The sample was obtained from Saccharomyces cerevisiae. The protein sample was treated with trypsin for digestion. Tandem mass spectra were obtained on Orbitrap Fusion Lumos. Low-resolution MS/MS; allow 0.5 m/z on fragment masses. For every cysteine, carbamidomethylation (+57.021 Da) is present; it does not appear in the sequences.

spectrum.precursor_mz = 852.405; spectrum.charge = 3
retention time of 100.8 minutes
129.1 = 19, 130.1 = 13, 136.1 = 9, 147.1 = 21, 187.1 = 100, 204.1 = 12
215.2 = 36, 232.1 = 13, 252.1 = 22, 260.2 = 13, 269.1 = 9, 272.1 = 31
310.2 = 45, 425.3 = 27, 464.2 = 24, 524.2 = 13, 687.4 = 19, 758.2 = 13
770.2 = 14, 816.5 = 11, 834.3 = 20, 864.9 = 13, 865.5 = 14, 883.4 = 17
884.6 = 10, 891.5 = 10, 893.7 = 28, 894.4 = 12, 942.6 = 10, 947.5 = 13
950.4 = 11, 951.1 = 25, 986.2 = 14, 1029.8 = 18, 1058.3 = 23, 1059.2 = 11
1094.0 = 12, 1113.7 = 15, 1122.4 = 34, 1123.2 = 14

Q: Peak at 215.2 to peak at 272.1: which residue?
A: Gap 56.9: glycine (G), residue mass 57.0.

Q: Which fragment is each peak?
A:
147.1,y1
260.2,y2
204.1,y3(2+)
464.2,y4
865.5,y15(2+)
942.6,y17(2+)
215.2,b2
272.1,b3
129.1,y1-18
816.5,y15-98(2+)
893.7,y17-98(2+)
950.4,y18-98(2+)
986.2,y19-98(2+)
1058.3,y21-98(2+)
1122.4,y23-98(2+)
187.1,a2

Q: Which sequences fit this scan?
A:
1. TLGAGSANGPAVNEGRDIES[+79.9663]DGFIK (prob. 0.99)

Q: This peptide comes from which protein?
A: Uncharacterized vacuolar membrane protein YNL115C (YNL115C, P53925), residues 37 to 61.

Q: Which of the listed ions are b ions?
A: b2 and b3.